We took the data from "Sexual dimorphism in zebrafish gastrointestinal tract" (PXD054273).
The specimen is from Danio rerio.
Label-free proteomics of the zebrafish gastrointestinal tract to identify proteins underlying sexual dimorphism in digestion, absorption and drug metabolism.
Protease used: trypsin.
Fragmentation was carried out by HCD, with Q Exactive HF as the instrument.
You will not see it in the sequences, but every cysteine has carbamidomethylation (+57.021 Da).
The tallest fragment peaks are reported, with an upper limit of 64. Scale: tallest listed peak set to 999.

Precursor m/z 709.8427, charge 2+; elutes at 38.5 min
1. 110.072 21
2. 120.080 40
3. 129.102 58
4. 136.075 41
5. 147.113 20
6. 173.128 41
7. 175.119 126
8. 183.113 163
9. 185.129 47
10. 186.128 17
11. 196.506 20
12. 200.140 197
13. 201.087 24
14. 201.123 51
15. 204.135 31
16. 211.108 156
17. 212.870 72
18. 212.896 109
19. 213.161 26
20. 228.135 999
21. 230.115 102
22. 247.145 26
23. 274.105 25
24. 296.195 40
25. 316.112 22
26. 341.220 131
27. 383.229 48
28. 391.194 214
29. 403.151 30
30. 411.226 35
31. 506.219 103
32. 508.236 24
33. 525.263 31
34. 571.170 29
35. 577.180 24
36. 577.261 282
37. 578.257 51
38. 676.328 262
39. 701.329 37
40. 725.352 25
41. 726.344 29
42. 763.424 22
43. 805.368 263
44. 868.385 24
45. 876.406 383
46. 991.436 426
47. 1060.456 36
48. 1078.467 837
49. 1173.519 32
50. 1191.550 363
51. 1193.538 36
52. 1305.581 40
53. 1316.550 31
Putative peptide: LNLSDAEVADSER
Match confidence: 99%
Lower-ranked matches: n/a
Chemical formula: C57H95N17O25 | Error: +1.7 ppm | Cleavages seen: 10 of 12 | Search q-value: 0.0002 | Precursor neutral mass: 1417.671 Da
Peak identities: {"y1 +R": 175.12, "y3 +SE": 391.19, "y4 +D": 506.22, "y5 +A": 577.26, "y6 +V": 676.33, "y7 +E": 805.37, "y8 +A": 876.41, "y9 +D": 991.44, "y10 +S": 1078.47, "y11 +L": 1191.55, "b2 +LN": 228.14, "b3 +L": 341.22, "y10-H2O": 1060.46, "b2-NH3": 211.11, "b4-NH3": 411.23, "b5-H2O": 525.26, "b7-H2O": 725.35, "a2": 200.14, "precursor-NH3 2+": 701.33, "LS-CO internal": 173.13, "LS-H2O internal": 183.11, "AE internal": 201.09, "LS internal": 201.12, "SDA internal": 274.11, "DAE internal": 316.11}